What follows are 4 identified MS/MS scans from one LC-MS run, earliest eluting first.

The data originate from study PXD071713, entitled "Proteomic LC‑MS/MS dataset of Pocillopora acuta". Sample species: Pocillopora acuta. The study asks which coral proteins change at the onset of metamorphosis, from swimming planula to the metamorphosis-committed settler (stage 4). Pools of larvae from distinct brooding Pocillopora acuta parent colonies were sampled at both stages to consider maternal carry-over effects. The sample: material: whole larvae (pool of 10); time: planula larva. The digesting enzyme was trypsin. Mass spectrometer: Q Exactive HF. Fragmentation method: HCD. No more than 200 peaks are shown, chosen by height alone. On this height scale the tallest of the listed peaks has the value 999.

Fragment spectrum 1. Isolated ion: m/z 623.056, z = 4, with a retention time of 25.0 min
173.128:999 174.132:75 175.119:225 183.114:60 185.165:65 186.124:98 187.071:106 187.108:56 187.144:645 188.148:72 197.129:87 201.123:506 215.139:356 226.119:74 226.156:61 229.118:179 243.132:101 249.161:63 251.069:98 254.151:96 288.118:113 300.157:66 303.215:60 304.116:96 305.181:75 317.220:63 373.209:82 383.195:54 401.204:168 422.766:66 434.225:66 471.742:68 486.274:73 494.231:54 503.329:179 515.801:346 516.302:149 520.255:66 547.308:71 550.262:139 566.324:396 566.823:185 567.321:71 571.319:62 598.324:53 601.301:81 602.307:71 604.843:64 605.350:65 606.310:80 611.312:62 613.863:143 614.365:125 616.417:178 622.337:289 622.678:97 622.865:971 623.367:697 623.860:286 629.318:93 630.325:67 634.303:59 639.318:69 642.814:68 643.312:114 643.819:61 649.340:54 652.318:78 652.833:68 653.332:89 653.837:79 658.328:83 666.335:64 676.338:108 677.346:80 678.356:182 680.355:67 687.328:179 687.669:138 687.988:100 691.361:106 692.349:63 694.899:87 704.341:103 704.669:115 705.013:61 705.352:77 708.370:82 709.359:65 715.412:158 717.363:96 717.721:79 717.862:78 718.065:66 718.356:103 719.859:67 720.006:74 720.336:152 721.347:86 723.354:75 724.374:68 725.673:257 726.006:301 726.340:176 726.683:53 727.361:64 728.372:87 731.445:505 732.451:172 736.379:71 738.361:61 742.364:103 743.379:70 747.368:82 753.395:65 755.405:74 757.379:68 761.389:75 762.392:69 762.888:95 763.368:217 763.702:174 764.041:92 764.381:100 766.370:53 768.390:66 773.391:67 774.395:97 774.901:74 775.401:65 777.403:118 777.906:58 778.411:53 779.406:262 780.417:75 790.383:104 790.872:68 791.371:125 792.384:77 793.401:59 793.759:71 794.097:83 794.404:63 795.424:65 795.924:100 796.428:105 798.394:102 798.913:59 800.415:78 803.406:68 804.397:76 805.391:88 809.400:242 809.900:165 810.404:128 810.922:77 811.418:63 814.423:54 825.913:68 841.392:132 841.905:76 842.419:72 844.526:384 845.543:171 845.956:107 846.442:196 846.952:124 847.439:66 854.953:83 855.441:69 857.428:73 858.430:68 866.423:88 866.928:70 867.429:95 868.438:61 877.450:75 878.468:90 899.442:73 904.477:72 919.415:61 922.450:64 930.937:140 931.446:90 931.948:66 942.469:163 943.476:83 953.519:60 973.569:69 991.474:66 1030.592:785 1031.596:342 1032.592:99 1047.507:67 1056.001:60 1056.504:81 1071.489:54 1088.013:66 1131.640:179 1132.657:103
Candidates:
* SLIDAQENPKDATYYTKVM[Oxidation]ER via the M+1 peak [strong, 95%]
Peaks accounted for: a2 (173.13), a2 M+1 (174.13), y1 (175.12), b2-H2O (183.11), b2 (201.12), internal-DAT (288.12), internal-IDA (300.16), y7 2+ (471.74), y4 (550.26), b6-NH3 (611.31), y5-CH4SO (614.37), y10 2+ (639.32), y5 (678.36), y17 3+ (687.33), y17 3+ M+1 (687.67), b13 2+ (692.35), y6-CH4SO (715.41), y18 3+ (725.67), y18 3+ M+1 (726.01), y18 3+ M+2 (726.34), b7 (757.38), y6-H2O (761.39), y6-H2O M+1 (762.39), y19 3+ (763.37), y19 3+ M+1 (763.70), y19 3+ M+2 (764.04), y19 3+ M+3 (764.38), y13-CH4SO 2+ (777.40), y13-CH4SO 2+ M+1 (777.91), y13-CH4SO 2+ M+2 (778.41), y6 (779.41), y13 2+ (809.40), y13 2+ M+1 (809.90), y13 2+ M+2 (810.40), y14-H2O 2+ (857.43), y14 2+ (866.42), y14 2+ M+1 (866.93), y14 2+ M+2 (867.43), y7-CH4SO (878.47), y15 2+ (930.94), y15 2+ M+1 (931.45), y15 2+ M+2 (931.95), y7 (942.47), y7 M+1 (943.48), y18-CH4SO 2+ (1056.00), y18-CH4SO 2+ M+1 (1056.50), y18 2+ (1088.01)

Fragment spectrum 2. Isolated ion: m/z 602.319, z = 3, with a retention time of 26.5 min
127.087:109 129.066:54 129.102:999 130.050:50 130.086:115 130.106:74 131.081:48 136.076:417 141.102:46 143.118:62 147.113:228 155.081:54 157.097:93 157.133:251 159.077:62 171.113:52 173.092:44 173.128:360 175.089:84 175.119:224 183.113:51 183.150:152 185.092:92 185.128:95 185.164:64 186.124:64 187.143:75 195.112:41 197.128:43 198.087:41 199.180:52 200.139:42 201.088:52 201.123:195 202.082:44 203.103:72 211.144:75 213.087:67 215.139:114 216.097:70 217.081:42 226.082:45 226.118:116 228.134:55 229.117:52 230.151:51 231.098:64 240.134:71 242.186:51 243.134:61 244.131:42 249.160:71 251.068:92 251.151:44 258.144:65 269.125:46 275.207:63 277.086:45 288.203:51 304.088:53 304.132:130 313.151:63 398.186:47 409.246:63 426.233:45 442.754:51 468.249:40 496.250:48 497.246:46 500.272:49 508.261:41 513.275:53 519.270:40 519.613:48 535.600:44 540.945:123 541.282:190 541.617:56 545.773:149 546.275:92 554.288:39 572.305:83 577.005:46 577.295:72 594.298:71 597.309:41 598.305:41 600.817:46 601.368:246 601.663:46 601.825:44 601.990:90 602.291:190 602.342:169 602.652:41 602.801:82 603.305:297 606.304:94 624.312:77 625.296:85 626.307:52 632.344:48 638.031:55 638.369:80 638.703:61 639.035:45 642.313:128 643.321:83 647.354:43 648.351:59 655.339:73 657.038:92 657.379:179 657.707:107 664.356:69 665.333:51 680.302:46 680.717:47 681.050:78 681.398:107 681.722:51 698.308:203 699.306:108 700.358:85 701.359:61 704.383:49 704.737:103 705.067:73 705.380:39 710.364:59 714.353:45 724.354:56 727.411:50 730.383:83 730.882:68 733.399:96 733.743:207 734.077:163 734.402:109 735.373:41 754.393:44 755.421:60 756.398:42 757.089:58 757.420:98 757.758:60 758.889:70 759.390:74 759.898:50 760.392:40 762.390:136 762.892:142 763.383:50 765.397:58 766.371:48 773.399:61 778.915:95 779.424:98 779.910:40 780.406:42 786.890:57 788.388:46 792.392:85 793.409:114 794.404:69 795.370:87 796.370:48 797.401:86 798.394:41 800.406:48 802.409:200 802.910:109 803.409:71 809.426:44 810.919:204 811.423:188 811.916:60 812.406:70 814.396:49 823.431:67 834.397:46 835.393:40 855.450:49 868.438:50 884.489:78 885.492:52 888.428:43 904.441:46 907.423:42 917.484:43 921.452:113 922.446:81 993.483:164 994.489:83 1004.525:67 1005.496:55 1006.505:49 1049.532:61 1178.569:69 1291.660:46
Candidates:
* SISPQLEKESVSQCIR via the M+1 peak [strong, 90%]
* ALPPLTYQQEEM[+15.9949]LKK [very weak, 5%]
Different peptides fit this precursor.
Peaks accounted for (first sequence): a2 (173.13), y1 (175.12), b2-H2O (183.11), b2 (201.12), y2 (288.20), b5 (513.28), y4 (519.27), b10-H2O 2+ (541.28), y5 (606.30), y12 2+ (710.36), y13 2+ (758.89), y13 2+ M+1 (759.39), y13 2+ M+2 (759.90), y7 (792.39), y14-H2O 2+ (793.41), y14 2+ (802.41), y14 2+ M+1 (802.91), y14 2+ M+2 (803.41), y8 (921.45), y9 (1049.53), y10 (1178.57), y11 (1291.66)

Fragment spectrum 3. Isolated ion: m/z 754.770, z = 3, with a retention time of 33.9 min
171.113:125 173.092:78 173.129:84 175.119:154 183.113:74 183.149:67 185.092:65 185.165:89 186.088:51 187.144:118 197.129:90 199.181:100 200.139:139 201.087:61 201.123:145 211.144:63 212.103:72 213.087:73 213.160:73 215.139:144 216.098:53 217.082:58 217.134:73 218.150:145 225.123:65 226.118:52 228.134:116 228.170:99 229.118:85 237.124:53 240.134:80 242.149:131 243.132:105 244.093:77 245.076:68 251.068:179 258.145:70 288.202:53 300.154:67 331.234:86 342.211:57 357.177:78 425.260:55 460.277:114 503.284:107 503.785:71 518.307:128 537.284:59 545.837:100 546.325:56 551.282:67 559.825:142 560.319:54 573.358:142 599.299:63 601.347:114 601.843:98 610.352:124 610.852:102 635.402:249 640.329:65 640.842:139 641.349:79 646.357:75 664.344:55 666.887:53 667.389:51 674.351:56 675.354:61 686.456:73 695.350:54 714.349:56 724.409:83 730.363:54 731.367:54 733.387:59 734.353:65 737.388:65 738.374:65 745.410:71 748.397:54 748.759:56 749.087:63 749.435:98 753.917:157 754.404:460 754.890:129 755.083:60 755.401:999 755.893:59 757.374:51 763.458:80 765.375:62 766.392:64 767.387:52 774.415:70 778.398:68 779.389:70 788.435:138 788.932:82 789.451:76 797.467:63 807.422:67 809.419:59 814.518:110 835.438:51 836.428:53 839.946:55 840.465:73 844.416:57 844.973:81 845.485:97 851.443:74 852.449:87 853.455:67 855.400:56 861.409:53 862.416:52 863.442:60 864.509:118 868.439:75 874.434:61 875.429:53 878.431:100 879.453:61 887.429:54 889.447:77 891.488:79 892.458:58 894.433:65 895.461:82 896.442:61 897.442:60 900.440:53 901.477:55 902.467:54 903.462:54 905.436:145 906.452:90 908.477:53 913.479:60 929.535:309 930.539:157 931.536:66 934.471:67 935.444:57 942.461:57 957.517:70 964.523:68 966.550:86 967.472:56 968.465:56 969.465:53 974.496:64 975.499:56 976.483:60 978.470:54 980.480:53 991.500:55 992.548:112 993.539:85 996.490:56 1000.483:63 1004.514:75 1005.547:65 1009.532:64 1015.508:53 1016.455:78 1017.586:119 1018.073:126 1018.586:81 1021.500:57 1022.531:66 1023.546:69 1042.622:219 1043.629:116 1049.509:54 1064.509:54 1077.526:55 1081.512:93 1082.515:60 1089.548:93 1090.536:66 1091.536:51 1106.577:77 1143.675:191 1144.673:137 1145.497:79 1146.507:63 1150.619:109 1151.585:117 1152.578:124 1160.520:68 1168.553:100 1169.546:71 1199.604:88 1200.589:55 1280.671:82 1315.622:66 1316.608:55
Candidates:
* VKNIKHNGNLTLDQIIEIAK via the M+1 peak [very strong, 99%]
Peaks accounted for: y2-H2O (200.14), y2-NH3 (201.12), b2-NH3 (211.14), y2 (218.15), b2 (228.17), y3 (331.23), b3 (342.21), internal-LDQ (357.18), y4 (460.28), b9 2+ (503.28), b9 2+ M+1 (503.79), b10 2+ (559.83), y5 (573.36), b11-H2O 2+ (601.35), b11-H2O 2+ M+1 (601.84), b11 2+ (610.35), b11 2+ M+1 (610.85), b12 2+ (666.89), b12 2+ M+1 (667.39), y6 (686.46), b13 2+ (724.41), parent-NH3 3+ (748.76), parent-NH3 3+ M+1 (749.09), b14 2+ (788.44), b14 2+ M+1 (788.93), y7-NH3 (797.47), y7 (814.52), y15 2+ (839.95), b15 2+ (844.97), y8 (929.54), y8 M+1 (930.54), y8 M+2 (931.54), b17-NH3 2+ (957.52), b9 (1005.55), y18 2+ (1017.59), y9 (1042.62), y9 M+1 (1043.63), y10 (1143.68), y10 M+1 (1144.67)

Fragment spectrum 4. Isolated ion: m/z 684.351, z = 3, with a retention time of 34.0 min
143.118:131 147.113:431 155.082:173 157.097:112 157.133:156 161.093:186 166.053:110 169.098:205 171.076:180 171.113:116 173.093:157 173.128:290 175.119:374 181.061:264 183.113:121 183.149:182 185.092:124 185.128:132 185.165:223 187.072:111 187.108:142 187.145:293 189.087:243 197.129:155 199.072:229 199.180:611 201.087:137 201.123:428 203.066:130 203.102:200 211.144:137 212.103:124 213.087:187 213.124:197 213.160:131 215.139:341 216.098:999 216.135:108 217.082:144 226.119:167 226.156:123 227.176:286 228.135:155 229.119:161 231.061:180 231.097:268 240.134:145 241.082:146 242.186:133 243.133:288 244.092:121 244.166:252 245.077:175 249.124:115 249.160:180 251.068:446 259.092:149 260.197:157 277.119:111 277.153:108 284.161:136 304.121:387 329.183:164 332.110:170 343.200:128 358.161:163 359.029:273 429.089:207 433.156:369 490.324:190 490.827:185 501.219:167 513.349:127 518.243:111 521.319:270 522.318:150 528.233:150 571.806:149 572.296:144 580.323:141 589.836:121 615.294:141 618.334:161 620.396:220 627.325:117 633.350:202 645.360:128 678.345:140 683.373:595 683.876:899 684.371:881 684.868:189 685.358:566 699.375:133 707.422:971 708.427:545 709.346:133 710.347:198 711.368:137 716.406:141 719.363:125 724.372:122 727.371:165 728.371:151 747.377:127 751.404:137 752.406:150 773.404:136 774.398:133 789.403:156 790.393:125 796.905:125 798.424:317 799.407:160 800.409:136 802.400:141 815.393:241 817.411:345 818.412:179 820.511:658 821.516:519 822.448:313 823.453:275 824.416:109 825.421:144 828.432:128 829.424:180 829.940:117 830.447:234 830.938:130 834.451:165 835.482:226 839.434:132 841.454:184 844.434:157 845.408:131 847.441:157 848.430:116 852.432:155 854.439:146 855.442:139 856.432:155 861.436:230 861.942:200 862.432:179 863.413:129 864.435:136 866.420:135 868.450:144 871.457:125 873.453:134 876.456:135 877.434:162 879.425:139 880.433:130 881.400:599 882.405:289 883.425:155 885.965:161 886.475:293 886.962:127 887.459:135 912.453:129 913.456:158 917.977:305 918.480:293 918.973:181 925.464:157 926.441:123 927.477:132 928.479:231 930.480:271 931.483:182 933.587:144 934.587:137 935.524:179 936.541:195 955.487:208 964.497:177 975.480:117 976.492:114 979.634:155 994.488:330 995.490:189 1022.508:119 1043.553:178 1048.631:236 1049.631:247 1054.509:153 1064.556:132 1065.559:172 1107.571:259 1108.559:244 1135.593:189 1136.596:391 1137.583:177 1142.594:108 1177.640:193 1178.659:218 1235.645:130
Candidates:
* SQLEEEVKLLGDSM[Oxidation]SQLK via the M+1 peak [strong, 90%]
Peaks accounted for: y1 (147.11), b2-NH3 (199.07), b2 (216.10), y2-H2O (242.19), y2 (260.20), b3 (329.18), y11 2+ (618.33), y6-CH4SO (645.36), parent-NH3 3+ (678.35), y15-H2O 2+ (852.43), y15 2+ (861.44), y15 2+ M+1 (861.94), y8 (881.40), y8 M+1 (882.41), y16 2+ (917.98), y16 2+ M+1 (918.48), b8-H2O (925.46), b8-NH3 (926.44), y9 (994.49), y9 M+1 (995.49), y10 (1107.57)